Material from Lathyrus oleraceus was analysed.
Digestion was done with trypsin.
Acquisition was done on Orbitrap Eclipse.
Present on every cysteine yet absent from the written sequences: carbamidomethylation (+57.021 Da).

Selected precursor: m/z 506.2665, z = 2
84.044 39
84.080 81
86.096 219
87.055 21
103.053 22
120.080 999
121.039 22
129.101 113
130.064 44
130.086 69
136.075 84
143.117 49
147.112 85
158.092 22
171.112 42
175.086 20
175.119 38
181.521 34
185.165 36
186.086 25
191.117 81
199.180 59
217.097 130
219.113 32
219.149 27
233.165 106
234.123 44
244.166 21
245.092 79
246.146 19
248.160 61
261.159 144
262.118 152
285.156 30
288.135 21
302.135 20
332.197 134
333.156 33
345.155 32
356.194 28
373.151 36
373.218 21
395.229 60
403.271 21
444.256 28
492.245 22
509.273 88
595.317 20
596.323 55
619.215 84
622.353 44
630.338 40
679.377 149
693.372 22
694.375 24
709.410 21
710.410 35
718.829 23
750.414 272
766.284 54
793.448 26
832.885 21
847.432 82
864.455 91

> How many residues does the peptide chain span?
Length: 9 residues.

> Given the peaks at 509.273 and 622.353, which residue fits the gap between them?
The difference is 113.080, which corresponds to leucine or isoleucine (L/I), residue mass 113.084.

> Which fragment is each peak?
* 84.080 = immonium K-NH3
* 86.096 = immonium L/I
* 87.055 = immonium N
* 120.080 = immonium F
* 129.101 = y1-H2O
* 130.086 = y1-NH3
* 143.117 = internal-GL-CO
* 147.112 = y1
* 158.092 = internal-NA-CO
* 171.112 = internal-GL
* 186.086 = internal-NA
* 234.123 = a2
* 245.092 = b2-NH3
* 248.160 = y2
* 262.118 = b2
* 285.156 = internal-GLN
* 333.156 = b3
* 356.194 = internal-NAGL
* 373.151 = b4-NH3
* 395.229 = y3
* 492.245 = y4-NH3
* 509.273 = y4
* 622.353 = y5
* 679.377 = y6
* 750.414 = y7
* 847.432 = y8-NH3
* 864.455 = y8

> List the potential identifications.
FNAGLNFTK
Estimated probability: 99%
Not ruled out: none close